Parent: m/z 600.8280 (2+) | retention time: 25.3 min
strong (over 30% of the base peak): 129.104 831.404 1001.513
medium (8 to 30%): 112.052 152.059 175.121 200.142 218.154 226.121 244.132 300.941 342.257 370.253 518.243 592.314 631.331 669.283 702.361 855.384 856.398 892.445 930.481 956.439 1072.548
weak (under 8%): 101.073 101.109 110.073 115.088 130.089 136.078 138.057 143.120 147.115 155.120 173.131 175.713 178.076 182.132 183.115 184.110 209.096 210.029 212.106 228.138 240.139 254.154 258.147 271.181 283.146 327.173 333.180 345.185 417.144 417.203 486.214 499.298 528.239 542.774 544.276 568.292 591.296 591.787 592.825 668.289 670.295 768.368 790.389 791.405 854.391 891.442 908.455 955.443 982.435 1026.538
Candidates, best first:
1. KAAVEAINNDR [99%]
Modifications: none
Formula: C49H85N17O18
Precursor mass error: +13.0 ppm
Share of listed intensity explained: 34%
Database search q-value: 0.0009
Marked peaks: 101.109 (a(1)) | 175.121 (y(1)) | 182.132 (b(2)-H2O) | 183.115 (b(2)-NH3) | 200.142 (b(2)) | 254.154 (b(3)-NH3) | 271.181 (b(3)) | 342.257 (a(4)) | 370.253 (b(4)) | 499.298 (b(5)) | 518.243 (y(4)) | 592.314 (precursor-NH3++) | 631.331 (y(5)) | 702.361 (y(6)) | 831.404 (y(7)) | 930.481 (y(8)) | 1001.513 (y(9)) | 1026.538 (b(10)) | 1072.548 (y(10))

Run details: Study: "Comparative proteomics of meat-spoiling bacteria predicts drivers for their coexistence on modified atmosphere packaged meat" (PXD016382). The sample: material: bacterial cells; medium: meat simulation medium; time: exponential growth phase. The protein sample was treated with trypsin for digestion. Fragment spectra were generated by HCD and measured on Q Exactive HF-X.